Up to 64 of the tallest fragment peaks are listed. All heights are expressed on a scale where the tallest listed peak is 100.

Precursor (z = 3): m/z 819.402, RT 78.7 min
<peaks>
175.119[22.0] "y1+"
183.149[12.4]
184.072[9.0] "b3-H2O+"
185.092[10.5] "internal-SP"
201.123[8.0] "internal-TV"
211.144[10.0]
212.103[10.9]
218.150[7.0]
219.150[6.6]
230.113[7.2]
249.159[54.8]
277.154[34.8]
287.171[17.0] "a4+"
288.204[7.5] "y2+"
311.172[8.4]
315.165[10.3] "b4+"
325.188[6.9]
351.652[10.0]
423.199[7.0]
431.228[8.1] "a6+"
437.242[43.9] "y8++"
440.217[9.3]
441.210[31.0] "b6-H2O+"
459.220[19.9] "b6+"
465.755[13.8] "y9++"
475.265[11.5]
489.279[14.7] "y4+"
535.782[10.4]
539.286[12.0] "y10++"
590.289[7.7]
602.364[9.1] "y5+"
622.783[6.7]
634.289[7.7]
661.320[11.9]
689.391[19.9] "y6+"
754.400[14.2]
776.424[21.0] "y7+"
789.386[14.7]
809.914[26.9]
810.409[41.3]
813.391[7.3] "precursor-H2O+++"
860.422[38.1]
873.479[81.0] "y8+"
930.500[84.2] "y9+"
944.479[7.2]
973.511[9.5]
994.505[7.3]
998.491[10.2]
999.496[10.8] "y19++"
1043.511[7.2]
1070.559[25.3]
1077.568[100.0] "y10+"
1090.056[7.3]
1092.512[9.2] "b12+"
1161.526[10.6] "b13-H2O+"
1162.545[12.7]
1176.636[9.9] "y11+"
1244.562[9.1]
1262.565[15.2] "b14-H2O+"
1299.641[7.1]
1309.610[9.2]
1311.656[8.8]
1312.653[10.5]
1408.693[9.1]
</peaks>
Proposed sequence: GSGLGSPTSSFNSTVFGPSSLNSLR (prob. 0.90)
Modified residues: none
Formula: C105H166N30O38
Theoretical neutral mass: 2455.1979 Da
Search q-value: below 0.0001
From protein: Forkhead box protein O3 (FOXO3, O43524)
Protein positions: 420-444
Measured neutral mass: 2455.184 Da
Order not fixed by the main ion series: G1-L4, G5-S6, P7-N12, S13-T14, N22-S23

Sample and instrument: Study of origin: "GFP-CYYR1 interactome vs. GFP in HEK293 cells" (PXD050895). Organism(s): Homo sapiens. Experimental condition: strain: HEK293; material: cell lysate; extract: GFP-Trap affinity pull-down. Cleavage enzyme: trypsin. Fragment spectra were generated by HCD and measured on Q Exactive HF-X.